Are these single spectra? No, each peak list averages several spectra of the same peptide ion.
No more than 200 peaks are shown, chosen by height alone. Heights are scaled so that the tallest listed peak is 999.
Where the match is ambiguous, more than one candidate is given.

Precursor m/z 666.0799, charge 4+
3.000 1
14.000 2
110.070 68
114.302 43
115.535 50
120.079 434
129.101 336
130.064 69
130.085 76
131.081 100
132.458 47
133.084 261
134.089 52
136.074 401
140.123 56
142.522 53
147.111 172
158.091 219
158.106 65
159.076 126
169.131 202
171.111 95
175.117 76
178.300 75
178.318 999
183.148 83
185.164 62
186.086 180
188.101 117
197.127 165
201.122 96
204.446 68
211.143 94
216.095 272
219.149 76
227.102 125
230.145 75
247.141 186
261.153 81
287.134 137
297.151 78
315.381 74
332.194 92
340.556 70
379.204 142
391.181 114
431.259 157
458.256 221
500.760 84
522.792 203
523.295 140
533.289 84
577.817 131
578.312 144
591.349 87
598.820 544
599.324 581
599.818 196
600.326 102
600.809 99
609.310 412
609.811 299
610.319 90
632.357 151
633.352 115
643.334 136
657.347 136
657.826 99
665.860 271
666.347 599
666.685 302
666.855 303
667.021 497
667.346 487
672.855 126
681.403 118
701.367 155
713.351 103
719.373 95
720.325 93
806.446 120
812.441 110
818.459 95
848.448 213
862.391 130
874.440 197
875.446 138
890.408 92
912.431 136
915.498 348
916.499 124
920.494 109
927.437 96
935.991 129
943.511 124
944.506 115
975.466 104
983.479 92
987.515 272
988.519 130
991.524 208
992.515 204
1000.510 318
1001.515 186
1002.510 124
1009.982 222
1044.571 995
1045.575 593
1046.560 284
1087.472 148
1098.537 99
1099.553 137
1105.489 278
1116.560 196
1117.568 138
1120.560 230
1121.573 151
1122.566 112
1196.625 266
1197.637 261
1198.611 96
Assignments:
y1	147.11
y2	261.15
y2^2+	131.08
y3	332.19
y4	431.26
y6	681.40
y7	812.44
y9	1000.51
y9^2+	500.76
y11	1196.63
y11^2+	598.82
y19^2+	1009.98
b2	186.09
b6	643.33
b9	912.43
b10	983.48
y1-H2O	129.10
y1-NH3	130.09
a2	158.09
internal N[Deamidated]TKL	458.26
Imm-H	110.07
Imm-F	120.08
Imm-Y	136.07
y11^2+ 13C	599.32
y11^2+ 13C2	599.82
y11^2+ 13C3	600.33
y9 13C	1001.52
y9 13C2	1002.51
y11 13C	1197.64
Proposed sequence: NAN[Deamidated]TKLPN[Deamidated]GAN[Deamidated]YGFPVSTMHIVANK (confidence 0.85); or N[Deamidated]ANTKLPN[Deamidated]GAN[Deamidated]YGFPVSTMHIVANK (confidence 0.10)
The peaks do not settle the modification site.
PTMs: deamidation on N3, deamidation on N8 and deamidation on N11; Theoretical neutral mass: 2660.2905 Da; Cleavages seen: 12 of 24; Order taken from the database: N1-A2, N3-L6, P7-G9, N11-F14, P15-V16, S17-T18, H20-I21

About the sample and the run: Origin (species): Escherichia coli. Ions fragmented via HCD.